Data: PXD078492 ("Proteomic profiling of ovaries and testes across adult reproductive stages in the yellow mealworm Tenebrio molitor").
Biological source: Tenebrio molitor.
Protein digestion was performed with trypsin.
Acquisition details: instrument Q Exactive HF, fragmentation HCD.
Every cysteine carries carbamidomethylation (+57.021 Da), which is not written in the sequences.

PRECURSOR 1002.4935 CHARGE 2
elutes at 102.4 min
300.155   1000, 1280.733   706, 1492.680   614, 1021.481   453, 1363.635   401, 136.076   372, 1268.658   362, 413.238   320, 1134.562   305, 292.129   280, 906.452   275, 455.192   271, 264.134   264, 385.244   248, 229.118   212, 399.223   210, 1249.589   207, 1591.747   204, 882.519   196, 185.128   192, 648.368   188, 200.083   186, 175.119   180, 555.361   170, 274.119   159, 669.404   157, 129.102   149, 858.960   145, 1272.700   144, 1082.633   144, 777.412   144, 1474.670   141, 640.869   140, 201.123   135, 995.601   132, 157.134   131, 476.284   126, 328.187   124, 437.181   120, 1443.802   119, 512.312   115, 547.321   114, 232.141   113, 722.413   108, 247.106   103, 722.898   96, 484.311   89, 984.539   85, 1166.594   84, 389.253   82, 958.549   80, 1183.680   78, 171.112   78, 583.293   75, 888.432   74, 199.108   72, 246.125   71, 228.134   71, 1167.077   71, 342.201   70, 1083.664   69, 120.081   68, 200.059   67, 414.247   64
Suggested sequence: ALDLVENDIDEETASTLR 99%
Mods: none | Calculated mass: 2002.9695 Da | Precursor mass error: +1.5 ppm | Backbone bonds with an ion: 15 of 17 | Protein's organism: Tenebrio molitor | Residues the ladder does not order: A1-L2, T16-L17
Labelled peaks:
  157.13 a2
  175.12 y1
  185.13 b2
  201.12 internal-LD-CO
  229.12 internal-LD
  300.16 b3
  328.19 internal-DLV
  342.20 internal-LDL
  385.24 a4
  389.25 y3
  413.24 b4
  476.28 y4
  484.31 a5
  512.31 b5
  547.32 y5
  648.37 y6
  777.41 y7
  888.43 y8-H2O
  906.45 y8
  1021.48 y9
  1134.56 y10
  1249.59 y11
  1363.64 y12
  1474.67 y13-H2O
  1492.68 y13
  1591.75 y14